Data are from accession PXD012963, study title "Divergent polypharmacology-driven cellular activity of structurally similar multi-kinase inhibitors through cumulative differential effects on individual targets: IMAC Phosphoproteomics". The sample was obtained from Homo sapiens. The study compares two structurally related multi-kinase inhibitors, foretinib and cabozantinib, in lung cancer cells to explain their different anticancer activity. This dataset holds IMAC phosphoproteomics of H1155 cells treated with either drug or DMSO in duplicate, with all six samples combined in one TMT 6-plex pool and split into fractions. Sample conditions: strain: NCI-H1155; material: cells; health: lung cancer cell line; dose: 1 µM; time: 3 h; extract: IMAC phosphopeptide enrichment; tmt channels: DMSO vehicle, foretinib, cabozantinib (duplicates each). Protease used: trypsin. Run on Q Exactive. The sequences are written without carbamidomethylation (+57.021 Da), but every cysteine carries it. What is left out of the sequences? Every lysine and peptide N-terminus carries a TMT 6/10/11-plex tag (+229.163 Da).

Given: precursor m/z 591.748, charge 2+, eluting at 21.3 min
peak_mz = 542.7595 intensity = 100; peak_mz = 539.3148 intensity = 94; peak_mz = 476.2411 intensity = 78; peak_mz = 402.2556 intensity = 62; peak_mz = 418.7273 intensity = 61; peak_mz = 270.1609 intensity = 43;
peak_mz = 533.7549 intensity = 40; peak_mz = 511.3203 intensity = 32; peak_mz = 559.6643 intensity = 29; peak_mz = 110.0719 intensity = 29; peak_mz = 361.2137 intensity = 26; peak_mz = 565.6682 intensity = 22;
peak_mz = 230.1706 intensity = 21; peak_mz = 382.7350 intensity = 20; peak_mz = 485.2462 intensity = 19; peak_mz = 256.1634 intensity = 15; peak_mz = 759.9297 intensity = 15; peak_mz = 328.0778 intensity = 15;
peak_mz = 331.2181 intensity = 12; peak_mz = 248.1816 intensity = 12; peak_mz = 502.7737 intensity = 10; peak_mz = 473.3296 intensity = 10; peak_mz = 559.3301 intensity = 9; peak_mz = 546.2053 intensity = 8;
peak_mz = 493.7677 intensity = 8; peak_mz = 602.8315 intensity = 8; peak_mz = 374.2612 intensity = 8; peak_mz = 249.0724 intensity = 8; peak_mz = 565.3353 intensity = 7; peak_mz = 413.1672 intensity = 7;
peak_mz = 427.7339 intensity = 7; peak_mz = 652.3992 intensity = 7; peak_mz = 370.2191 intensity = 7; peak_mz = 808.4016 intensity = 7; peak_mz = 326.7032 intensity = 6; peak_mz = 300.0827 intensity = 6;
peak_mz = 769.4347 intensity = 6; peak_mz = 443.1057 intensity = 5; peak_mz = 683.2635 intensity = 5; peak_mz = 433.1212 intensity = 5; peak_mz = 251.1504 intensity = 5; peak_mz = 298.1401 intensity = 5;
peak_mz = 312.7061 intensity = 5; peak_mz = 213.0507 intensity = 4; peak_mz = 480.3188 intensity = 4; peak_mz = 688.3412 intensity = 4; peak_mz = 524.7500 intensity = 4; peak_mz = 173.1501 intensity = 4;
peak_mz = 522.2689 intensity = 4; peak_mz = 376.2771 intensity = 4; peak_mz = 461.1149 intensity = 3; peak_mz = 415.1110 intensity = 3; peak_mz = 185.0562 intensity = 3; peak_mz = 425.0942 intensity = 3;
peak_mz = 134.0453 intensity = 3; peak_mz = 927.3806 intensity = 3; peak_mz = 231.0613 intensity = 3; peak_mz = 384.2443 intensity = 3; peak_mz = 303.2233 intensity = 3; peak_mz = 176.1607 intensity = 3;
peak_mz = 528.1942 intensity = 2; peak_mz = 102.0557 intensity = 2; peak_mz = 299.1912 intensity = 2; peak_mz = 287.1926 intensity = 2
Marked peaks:
y1 +D	134.0453
y2 +D	249.0724
b1 +T	331.2181
b2 +A	402.2556
b3 +H	539.3148
b4 +L	652.3992
b4++	326.7032
y2-H2O	231.0613
y4-H3PO4	433.1212
y5-H3PO4	546.2053
y6-H3PO4	683.2635
b2-H2O	384.2443
b5-H3PO4++	361.2137
b6-H3PO4++	418.7273
b7-H3PO4++	476.2411
a1	303.2233
a2	374.2612
a3	511.3203
precursor-H3PO4++	542.7595
int HL	251.1504
H immonium	110.0719
cleaved tag	230.1706
Peptide call: TAHLS[Phospho]DDD (confident)
Explained intensity: 60%
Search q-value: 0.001
Observed mass: 1181.481 Da
Order not shown by the fragments: S5-D6